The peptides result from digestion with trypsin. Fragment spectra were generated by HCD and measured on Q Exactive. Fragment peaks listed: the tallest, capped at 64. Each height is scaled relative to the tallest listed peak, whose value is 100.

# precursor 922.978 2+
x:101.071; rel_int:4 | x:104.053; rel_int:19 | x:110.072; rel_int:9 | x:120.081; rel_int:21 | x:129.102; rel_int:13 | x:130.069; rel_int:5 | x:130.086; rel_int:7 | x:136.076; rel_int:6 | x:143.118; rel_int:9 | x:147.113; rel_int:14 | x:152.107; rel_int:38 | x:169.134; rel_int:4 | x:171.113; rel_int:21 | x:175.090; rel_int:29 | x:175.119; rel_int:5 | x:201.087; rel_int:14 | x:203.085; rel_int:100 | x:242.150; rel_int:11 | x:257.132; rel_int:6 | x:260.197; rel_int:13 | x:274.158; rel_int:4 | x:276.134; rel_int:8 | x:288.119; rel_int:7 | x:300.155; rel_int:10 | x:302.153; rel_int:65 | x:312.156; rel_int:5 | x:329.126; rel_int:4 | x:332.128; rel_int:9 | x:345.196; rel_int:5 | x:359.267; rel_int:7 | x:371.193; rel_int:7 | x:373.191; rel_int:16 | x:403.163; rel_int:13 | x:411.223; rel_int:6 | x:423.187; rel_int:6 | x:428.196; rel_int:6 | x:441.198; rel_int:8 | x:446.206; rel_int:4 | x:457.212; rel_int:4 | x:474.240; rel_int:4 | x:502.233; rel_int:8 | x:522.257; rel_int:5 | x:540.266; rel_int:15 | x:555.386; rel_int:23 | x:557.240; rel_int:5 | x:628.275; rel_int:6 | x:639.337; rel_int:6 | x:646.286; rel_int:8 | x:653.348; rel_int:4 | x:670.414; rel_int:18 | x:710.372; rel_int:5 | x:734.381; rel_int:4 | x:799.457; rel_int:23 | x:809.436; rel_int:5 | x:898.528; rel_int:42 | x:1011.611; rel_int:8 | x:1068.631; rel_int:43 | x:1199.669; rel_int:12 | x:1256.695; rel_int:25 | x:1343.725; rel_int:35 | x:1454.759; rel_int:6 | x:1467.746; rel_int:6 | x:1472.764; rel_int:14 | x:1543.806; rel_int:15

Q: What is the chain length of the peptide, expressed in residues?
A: The peptide has 17 residues.

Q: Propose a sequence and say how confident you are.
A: MAVAESGMGIVEDK[Crotonyl]VIK - 0.99

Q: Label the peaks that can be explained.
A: 104.053 immonium M, 129.102 y_1-H2O, 130.086 y_1-NH3, 143.118 int(AV-CO), 147.113 y_1, 171.113 int(AV), 175.090 a_2, 201.087 int(AE), 203.085 b_2, 242.150 int(AVA), 260.197 y_2, 274.158 a_3, 288.119 int(AES), 300.155 int(VAE), 302.153 b_3, 312.156 int(DK[Crotonyl]), 345.196 a_4, 359.267 y_3, 371.193 int(AVAE), 373.191 b_4, 411.223 int(DK[Crotonyl]V), 423.187 int(EDK[Crotonyl]-H2O), 441.198 int(EDK[Crotonyl]), 474.240 a_5, 502.233 b_5, 540.266 int(VEDK[Crotonyl]), 555.386 y_4, 628.275 b_7-H2O, 646.286 b_7, 670.414 y_5, 799.457 y_6, 898.528 y_7, 1011.611 y_8, 1068.631 y_9, 1199.669 y_10, 1256.695 y_11, 1343.725 y_12, 1454.759 y_13-H2O, 1472.764 y_13, 1543.806 y_14

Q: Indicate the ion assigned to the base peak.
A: Peak m/z 203.085 -> b_2: the first 2 residues (MA), charge 1+.

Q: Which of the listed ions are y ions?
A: y1, y2, y3, y4, y5, y6, y7, y8, y9, y10, y11, y12, y13 and y14.

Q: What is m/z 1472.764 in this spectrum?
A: m/z 1472.764 is labelled y_13, which refers to the last 13 residues (ESGMGIVEDKVIK), charge 1+.